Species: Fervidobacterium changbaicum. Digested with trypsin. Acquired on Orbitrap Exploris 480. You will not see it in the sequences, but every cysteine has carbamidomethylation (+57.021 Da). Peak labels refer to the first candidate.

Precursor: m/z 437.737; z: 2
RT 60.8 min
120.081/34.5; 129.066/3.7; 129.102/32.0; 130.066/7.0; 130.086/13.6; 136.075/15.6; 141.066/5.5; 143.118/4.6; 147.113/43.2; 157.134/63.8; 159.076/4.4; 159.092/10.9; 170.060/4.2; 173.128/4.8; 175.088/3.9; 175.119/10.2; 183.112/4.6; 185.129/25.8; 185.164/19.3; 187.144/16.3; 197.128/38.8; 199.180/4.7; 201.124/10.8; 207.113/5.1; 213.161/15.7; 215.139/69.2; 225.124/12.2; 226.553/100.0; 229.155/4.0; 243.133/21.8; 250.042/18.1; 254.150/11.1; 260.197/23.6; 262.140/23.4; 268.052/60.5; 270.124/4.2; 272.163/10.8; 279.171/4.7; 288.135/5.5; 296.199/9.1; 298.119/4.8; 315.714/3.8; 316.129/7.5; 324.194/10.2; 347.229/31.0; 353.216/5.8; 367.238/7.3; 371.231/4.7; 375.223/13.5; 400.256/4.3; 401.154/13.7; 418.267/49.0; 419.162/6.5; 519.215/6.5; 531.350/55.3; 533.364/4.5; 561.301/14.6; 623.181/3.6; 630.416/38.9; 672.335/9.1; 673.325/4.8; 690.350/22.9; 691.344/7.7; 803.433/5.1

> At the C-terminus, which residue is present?
Residue: lysine (K).

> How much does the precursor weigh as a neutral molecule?
By the relation M = (m/z − 1.00728) × 2, M is 873.459 Da.

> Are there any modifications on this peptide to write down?
No, none to report.

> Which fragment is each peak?
147.113 y1
262.140 y2
375.223 y3
561.301 y4
690.350 y5
803.433 y6
185.129 b2
129.102 y1-H2O
130.086 y1-NH3
672.335 y5-H2O
673.325 y5-NH3
157.134 a2
159.092 W immonium

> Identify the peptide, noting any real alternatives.
1. ALEWLDK, very strong
Apparently also in the isolation window: ELVLASLK, charge 2, m/z 436.78; its peaks: b2 243.133, y2 260.197, y3 347.229, y4 418.267, y5 531.350, y6 630.416